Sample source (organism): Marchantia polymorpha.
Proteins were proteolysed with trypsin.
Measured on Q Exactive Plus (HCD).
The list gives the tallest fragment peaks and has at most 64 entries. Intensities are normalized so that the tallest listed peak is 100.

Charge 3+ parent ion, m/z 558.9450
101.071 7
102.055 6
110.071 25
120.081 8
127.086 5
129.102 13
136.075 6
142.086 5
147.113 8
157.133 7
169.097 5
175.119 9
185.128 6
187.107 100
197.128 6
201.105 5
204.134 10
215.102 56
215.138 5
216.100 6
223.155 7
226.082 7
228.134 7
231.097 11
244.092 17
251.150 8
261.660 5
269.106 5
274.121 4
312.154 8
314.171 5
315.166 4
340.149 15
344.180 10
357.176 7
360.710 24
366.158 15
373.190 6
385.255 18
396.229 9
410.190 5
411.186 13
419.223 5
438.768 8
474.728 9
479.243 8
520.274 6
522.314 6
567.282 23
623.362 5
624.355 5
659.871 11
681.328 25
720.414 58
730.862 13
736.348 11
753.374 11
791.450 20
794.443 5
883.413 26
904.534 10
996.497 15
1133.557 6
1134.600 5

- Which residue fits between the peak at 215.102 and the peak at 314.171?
  It works out to 99.069, which fits valine (V) (residue mass 99.068).

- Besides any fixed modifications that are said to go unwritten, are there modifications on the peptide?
  The answer is no.

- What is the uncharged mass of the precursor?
  1673.813 Da, found by subtracting 1.00728 from the m/z and multiplying the difference by 3.

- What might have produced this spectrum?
  DVVPMHIFSETSQGK [almost certain, 99%]

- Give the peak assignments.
  101.071 [immonium Q] | 102.055 [immonium E] | 110.071 [immonium H] | 120.081 [immonium F] | 129.102 [y(1)-H2O] | 147.113 [y(1)] | 187.107 [a(2)] | 197.128 [internal VP] | 204.134 [y(2)] | 215.102 [b(2)] | 216.100 [internal SQ] | 223.155 [internal HI-CO] | 231.097 [internal ET] | 251.150 [internal HI] | 269.106 [internal MH] | 314.171 [b(3)] | 315.166 [y(3)-NH3] | 366.158 [internal PMH] | 419.223 [y(4)] | 479.243 [internal PMHI] | 520.274 [y(5)] | 567.282 [y(10)++] | 681.328 [y(12)++] | 730.862 [y(13)++] | 736.348 [y(7)] | 883.413 [y(8)] | 996.497 [y(9)] | 1133.557 [y(10)]

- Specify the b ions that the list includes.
  b2 and b3.

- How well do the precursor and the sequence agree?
  Taking 558.9434 as the calculated m/z, the error equals +2.9 ppm.

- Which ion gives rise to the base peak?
  Peak at m/z 187.107, assigned a(2): the first 2 residues (DV), charge 1+, minus CO.

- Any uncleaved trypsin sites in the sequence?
  No missed cleavages.